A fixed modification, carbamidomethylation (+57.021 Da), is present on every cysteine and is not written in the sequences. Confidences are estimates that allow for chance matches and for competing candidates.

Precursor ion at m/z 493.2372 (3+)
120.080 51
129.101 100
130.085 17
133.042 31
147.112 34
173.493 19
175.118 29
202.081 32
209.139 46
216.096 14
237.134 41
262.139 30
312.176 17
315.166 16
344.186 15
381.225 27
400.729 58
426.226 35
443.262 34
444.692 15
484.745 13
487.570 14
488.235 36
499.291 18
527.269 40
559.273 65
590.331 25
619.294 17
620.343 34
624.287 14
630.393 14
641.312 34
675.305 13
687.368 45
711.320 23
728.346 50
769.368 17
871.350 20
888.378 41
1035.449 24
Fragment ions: Imm-F 120.080; Imm-C(cam) 133.042; y1 175.118; y2 312.176; int SNI 315.166; y3 426.226; b4 443.262; y7++ 444.692; y4 527.269; b5 590.331; y5-NH3 624.287; y5 641.312; y11++ 675.305; y6-NH3 711.320; y6 728.346; y7-NH3 871.350; y7 888.378; y8 1035.449
Match: KSNIFCSNTNHR [confident, 99%]
Modifications: only the fixed ones
Share of listed intensity explained: 42%
Backbone bonds with an ion: 9 of 11
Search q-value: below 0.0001
Precursor neutral mass: 1476.690 Da

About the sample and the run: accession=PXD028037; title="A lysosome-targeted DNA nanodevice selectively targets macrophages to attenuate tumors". Sampled organism(s): Mus musculus. The digesting enzyme was trypsin. Which instrument and fragmentation? Orbitrap Fusion Lumos and HCD.